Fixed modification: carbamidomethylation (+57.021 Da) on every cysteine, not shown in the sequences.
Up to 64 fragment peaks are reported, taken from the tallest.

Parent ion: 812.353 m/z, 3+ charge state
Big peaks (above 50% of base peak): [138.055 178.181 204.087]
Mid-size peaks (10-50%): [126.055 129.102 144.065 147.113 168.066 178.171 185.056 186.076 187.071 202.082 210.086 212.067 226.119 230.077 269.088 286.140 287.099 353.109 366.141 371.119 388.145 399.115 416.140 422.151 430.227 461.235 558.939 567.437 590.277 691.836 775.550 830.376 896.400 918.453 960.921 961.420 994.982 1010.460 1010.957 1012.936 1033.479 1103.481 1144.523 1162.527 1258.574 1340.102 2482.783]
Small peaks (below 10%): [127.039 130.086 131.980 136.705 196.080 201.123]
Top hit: DNGEVEDQEEKEDAEKENAEK - 0.99
Modifications: none | Chemical formula: C96H151N27O47 | Theoretical neutral mass: 2434.0256 Da | Share of listed intensity explained: 38% | Bonds covered: 11 of 20 | Species: Mus musculus | Measured neutral mass: 2434.037 Da
Identified fragments:
m/z 961.420: y(16)(2+) isotope
m/z 1010.957: y(17)(2+) isotope
m/z 230.077: b(2)
m/z 399.115: b(4)-17
m/z 960.921: y(16)(2+)
m/z 129.102: y(1)-18
m/z 1010.460: y(17)(2+)
m/z 287.099: b(3)
m/z 896.400: y(15)(2+)
m/z 461.235: y(4)
m/z 1162.527: y(10)
m/z 918.453: y(8)
m/z 590.277: y(5)
m/z 147.113: y(1)
m/z 1144.523: y(10)-18
m/z 1103.481: y(19)(2+)
m/z 1033.479: y(9)
m/z 416.140: b(4)
m/z 212.067: b(2)-18
m/z 202.082: a(2)
m/z 269.088: b(3)-18
m/z 388.145: a(4)
m/z 286.140: int(GEV)
m/z 130.086: y(1)-17

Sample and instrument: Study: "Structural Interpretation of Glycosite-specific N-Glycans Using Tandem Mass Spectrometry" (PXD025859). Sample details: organism: Mus musculus; material: brain; treatment: hexosaminidase. Proteins were cut into peptides with trypsin. The instrument was Orbitrap Fusion Lumos, and the fragmentation method was HCD.